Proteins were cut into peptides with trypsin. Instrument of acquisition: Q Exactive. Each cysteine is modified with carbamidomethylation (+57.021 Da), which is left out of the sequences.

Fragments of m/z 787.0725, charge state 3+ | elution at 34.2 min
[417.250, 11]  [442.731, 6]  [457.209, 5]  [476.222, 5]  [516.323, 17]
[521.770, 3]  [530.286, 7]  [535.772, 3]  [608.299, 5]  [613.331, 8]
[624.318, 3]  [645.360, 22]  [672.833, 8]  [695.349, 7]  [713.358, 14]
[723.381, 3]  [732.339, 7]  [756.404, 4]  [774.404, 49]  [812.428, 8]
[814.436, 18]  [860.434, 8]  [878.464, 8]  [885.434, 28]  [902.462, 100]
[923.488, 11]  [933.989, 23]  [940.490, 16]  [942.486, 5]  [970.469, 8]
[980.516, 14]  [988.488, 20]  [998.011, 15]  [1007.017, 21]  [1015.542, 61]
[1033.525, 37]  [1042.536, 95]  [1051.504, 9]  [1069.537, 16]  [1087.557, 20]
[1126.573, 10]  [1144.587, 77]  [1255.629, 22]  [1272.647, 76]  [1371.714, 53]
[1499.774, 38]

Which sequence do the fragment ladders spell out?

The precursor sits at m/z 787.0725 with charge 3+, so the neutral mass is 2358.196 Da.

y ladder from the C-terminus, baseline water + proton = 19.018:
y 417.250: +398.232 = a stretch of undetermined residues
y 516.323: +99.073 = V
y 645.360: +129.037 = E
y 774.404: +129.044 = E
y 902.462: +128.058 = Q
y 1015.542: +113.080 = L/I
y 1144.587: +129.045 = E
y 1272.647: +128.060 = Q
y 1371.714: +99.067 = V
y 1499.774: +128.060 = Q
Final y -> MH+: 859.43 = a stretch of undetermined residues

b series, reading in from the N-terminus, initial value a proton (1.007):
b 476.222: +475.215 = a stretch of undetermined residues
b 732.339: +256.117 = tentatively Q + Q
b 860.434: +128.095 = K
b 988.488: +128.054 = Q
b 1087.557: +99.069 = V

Putting the steps together: (475.215 Da)(256.117 Da)KQVQELQEEV(398.232 Da). This is not a full sequence. Read L as L or I.

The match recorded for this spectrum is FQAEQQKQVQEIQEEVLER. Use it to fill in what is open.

475.215 Da is FQAE, whose residues add up to 475.207.
256.117 Da is QQ, whose residues add up to 256.117.
398.232 Da is LER, whose residues add up to 398.228.
The whole peptide comes to 2358.182 Da, against 2358.196 measured.

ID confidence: confident, 99%
Assignments:
902.462 → y7
1042.536 → y17 2+
1144.587 → y9
1272.647 → y10
1015.542 → y8
1371.714 → y11
774.404 → y6
1499.774 → y12
1033.525 → y17-H2O 2+
885.434 → y7-NH3
933.989 → y15-NH3 2+
1255.629 → y10-NH3
645.360 → y5
1007.017 → y16 2+
1087.557 → b9
988.488 → b8
814.436 → y13 2+
516.323 → y4
1069.537 → b9-H2O
998.011 → y16-H2O 2+
417.250 → y3
1126.573 → y9-H2O
672.833 → b11 2+
860.434 → b7
970.469 → b8-H2O
878.464 → y14 2+
732.339 → b6
442.731 → y7-H2O 2+
457.209 → internal QAEQ
476.222 → b4
942.486 → y15 2+
535.772 → b9-NH3 2+